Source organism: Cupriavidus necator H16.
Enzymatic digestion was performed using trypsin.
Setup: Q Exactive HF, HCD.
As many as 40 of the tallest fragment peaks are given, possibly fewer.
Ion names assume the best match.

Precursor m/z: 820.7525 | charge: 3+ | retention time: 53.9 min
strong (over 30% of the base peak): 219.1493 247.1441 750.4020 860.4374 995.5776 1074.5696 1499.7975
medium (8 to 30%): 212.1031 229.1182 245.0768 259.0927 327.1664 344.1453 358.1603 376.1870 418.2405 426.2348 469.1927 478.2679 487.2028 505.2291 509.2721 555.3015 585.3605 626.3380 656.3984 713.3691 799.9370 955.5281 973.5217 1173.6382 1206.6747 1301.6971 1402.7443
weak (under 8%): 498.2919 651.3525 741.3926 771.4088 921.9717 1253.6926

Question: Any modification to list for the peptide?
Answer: No reportable modification.

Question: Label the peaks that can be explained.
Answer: 418.2405 = y4, 555.3015 = y5, 626.3380 = y6, 713.3691 = y7, 860.4374 = y8, 973.5217 = y9, 1074.5696 = y10, 1173.6382 = y11, 1301.6971 = y13, 651.3525 = y13 2+, 1402.7443 = y14, 1499.7975 = y15, 750.4020 = y15 2+, 799.9370 = y16 2+, 921.9717 = y18 2+, 247.1441 = b2, 376.1870 = b3, 505.2291 = b4, 741.3926 = y15-H2O 2+, 219.1493 = a2, 229.1182 = int VE, 245.0768 = int DE, 259.0927 = int EE, 327.1664 = int PTGA, 344.1453 = int DEV, 358.1603 = int VEE, 426.2348 = int PTGAV, 487.2028 = int EELD

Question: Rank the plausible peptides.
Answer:
* FVEELDEVPTGAVTIFSAHGVSR [almost certain]
Another precursor seems to contribute: M(ox)ADKPLVLALANPNPEIAPELVK (3+, m/z 820.46): 585.3605 = y5, 656.3984 = y6, 771.4088 = b7, 955.5281 = b9, 995.5776 = y9, 1206.6747 = y11, 1253.6926 = b12